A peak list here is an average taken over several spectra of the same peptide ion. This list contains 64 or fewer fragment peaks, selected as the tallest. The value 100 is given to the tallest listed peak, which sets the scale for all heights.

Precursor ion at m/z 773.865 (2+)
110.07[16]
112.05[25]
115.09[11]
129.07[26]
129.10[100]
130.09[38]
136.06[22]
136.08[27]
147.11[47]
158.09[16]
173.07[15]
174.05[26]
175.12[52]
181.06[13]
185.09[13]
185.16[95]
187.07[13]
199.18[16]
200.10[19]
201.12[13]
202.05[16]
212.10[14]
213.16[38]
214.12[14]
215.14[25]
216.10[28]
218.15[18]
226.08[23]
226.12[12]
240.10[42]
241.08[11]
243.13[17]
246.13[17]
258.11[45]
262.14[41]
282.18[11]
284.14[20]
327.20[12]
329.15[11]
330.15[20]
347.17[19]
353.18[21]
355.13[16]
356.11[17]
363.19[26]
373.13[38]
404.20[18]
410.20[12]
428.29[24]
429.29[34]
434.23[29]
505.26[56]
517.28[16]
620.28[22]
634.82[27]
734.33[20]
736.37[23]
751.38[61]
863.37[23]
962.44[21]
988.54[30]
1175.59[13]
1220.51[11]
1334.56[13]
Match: LVNEEVENN[Deamidated]AATDK
Confidence: 95%
Modifications: deamidation on N9
Elemental formula: C63H103N17O28
Monoisotopic mass: 1545.7158 Da
Matched intensity: 42%
Protein's organism: Escherichia coli
Stretches of unproven order: L1-V2
Marked peaks:
110.07[16] ?
112.05[25] ?
115.09[11] ?
129.07[26] ?
129.10[100] y1-H2O
130.09[38] y1-NH3
136.06[22] ?
136.08[27] ?
147.11[47] y1
158.09[16] ?
173.07[15] ?
174.05[26] ?
175.12[52] ?
181.06[13] ?
185.09[13] ?
185.16[95] a2
187.07[13] ?
199.18[16] ?
200.10[19] ?
201.12[13] ?
202.05[16] ?
212.10[14] ?
213.16[38] b2
214.12[14] ?
215.14[25] ?
216.10[28] ?
218.15[18] ?
226.08[23] ?
226.12[12] ?
240.10[42] ?
241.08[11] ?
243.13[17] ?
246.13[17] ?
258.11[45] N[Deamidated]AA internal
262.14[41] y2
282.18[11] ?
284.14[20] ?
327.20[12] b3
329.15[11] ?
330.15[20] ?
347.17[19] ?
353.18[21] ?
355.13[16] NEE-H2O internal
356.11[17] ?
363.19[26] y3
373.13[38] NEE internal
404.20[18] ?
410.20[12] ?
428.29[24] ?
429.29[34] ?
434.23[29] y4
505.26[56] y5
517.28[16] ?
620.28[22] y6
634.82[27] ?
734.33[20] y7
736.37[23] ?
751.38[61] ?
863.37[23] y8
962.44[21] y9
988.54[30] ?
1175.59[13] ?
1220.51[11] y11
1334.56[13] y12

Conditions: Derived from Escherichia coli. Fragmented by HCD.